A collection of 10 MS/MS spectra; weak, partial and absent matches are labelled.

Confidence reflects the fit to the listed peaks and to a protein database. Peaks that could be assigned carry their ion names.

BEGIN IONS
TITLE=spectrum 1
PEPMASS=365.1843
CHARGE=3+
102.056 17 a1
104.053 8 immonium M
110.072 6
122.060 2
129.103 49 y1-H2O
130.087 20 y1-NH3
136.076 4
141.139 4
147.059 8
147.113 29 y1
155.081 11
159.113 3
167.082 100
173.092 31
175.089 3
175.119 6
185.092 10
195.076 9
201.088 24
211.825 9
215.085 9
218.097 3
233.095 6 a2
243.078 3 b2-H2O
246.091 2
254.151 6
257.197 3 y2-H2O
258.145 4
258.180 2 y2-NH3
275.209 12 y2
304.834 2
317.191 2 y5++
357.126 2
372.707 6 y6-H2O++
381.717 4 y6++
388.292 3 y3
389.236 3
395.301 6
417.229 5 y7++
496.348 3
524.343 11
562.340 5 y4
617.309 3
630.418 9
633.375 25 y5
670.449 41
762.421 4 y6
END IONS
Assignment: EMAEAC[+71.0371]IKK
Estimated confidence: 90%
From protein: DNA polymerase/3'-5' exonuclease PolX (polX, P94544) | Species: Bacillus subtilis

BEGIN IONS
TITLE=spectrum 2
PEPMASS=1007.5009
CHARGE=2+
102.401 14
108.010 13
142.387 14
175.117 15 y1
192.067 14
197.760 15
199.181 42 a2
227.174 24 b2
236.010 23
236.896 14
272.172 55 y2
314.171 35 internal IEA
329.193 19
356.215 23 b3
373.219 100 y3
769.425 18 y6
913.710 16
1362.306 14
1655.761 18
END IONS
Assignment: LIEALDEM[+15.9949]AENPWITPR
Estimated confidence: 90%
PTMs: oxidation on M8 | From protein: Nucleotide-binding protein YvcJ (yvcJ, O06973) | Species: Bacillus subtilis

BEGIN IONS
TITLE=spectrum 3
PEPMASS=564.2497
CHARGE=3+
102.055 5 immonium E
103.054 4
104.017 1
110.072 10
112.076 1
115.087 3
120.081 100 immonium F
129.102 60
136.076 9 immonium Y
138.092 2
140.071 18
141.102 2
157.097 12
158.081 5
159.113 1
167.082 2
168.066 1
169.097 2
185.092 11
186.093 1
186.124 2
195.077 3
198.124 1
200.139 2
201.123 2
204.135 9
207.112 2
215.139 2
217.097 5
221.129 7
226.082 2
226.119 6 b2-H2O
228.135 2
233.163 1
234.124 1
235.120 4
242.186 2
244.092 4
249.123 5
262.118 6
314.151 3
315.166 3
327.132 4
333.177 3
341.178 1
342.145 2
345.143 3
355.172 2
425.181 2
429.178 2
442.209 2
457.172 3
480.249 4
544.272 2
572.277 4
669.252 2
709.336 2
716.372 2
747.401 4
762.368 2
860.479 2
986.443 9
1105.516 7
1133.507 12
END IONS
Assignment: KDKEYGFDTDGMER
Estimated confidence: 60%

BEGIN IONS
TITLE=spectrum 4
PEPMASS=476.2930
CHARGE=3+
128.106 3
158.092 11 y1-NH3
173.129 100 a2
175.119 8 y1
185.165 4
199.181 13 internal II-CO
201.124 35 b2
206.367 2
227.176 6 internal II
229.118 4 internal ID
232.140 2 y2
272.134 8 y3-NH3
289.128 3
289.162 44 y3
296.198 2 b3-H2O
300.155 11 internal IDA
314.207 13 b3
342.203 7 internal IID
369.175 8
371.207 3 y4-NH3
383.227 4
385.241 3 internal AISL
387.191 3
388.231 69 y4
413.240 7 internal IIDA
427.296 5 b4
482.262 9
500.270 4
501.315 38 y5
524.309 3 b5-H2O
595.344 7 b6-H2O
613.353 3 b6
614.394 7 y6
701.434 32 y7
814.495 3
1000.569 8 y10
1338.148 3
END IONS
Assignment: SIIIDAISLLVGGR
Estimated confidence: 99%
PTMs: none | From protein: DNA repair protein RecN (recN, P17894) | Species: Bacillus subtilis

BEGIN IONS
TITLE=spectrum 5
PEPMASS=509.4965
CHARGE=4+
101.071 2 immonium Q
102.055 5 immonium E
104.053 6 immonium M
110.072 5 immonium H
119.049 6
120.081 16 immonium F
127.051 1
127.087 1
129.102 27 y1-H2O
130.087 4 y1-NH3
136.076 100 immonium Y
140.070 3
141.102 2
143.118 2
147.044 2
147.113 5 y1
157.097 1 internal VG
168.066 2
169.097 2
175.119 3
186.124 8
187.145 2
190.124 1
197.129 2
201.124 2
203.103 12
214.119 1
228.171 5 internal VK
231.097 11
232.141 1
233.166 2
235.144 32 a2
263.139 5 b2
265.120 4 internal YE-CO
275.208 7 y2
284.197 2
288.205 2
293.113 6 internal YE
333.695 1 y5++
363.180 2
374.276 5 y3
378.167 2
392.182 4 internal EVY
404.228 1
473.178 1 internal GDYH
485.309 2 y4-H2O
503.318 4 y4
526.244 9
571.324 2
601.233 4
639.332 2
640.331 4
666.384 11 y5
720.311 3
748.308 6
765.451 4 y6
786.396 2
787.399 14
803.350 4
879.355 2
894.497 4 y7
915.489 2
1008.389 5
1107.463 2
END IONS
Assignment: YVGDYHQFMEVYEVKK
Estimated confidence: 99%
PTMs: none | From protein: Uncharacterized ABC transporter ATP-binding protein YfmM (yfmM, O34512) | Species: Bacillus subtilis

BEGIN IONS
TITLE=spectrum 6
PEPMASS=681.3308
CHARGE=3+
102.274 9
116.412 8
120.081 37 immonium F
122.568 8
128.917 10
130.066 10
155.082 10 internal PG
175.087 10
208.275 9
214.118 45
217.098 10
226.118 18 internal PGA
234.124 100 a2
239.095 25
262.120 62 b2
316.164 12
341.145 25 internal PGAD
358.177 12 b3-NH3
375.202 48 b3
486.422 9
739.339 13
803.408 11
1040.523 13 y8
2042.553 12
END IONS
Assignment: NFLPGADC[+71.0371]LSTIDC[+71.0371]FRK
Estimated confidence: 60%

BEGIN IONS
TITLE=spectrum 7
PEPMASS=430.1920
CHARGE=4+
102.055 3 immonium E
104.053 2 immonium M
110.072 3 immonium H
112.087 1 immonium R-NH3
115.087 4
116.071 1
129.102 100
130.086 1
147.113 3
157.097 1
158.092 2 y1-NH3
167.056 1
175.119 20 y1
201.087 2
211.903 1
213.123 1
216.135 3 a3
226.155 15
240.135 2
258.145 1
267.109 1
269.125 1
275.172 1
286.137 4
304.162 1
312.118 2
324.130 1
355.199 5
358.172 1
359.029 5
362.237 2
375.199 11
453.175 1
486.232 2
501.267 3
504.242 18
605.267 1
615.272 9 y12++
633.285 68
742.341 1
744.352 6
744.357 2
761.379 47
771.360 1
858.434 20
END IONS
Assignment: GSVMNPNDHPHGGGEGR
Estimated confidence: 60%

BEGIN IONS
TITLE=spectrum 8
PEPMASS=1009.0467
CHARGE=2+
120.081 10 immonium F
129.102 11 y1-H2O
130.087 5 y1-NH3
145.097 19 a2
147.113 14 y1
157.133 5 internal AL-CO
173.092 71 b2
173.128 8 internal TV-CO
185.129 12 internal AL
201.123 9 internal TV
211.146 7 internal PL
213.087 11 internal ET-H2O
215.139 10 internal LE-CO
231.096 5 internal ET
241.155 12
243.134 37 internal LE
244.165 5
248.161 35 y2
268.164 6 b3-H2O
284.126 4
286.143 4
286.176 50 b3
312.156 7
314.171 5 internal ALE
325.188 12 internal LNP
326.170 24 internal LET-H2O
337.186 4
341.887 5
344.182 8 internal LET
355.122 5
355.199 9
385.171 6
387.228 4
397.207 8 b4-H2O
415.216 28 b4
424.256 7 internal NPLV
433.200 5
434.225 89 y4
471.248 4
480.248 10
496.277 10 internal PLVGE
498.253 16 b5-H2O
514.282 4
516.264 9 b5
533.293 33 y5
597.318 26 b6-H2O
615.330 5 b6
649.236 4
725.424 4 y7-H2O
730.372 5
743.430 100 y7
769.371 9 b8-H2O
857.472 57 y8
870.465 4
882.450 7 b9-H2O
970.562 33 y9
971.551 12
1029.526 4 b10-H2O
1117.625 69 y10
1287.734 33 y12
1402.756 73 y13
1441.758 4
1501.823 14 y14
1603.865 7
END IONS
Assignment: TALETVDGLFLNPLVGETK
Estimated confidence: 99%
PTMs: none | From protein: Sulfate adenylyltransferase (sat, O34764) | Species: Bacillus subtilis

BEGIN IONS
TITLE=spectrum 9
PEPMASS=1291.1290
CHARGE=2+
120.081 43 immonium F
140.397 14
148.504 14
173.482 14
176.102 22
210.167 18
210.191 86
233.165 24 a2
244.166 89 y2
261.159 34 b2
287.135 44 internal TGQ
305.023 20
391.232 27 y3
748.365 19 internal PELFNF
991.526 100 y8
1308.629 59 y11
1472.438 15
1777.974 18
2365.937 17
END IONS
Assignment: FLTGQYDTSFIDTTPELFNFPK
Estimated confidence: 60%

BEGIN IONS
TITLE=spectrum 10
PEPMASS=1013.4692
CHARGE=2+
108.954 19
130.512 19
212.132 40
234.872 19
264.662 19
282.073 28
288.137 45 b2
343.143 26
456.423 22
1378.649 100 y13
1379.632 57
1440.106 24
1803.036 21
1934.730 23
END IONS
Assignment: LC[+71.0371]C[+71.0371]SVPTSPATTIC[+71.0371]SSDK
Estimated confidence: 60%

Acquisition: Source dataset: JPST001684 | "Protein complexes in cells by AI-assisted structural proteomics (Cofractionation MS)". The sample is from Bacillus subtilis subsp. subtilis str. 168. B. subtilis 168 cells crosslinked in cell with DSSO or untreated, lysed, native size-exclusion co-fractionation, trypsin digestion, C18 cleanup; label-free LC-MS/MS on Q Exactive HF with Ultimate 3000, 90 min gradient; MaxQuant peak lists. Digestion: trypsin.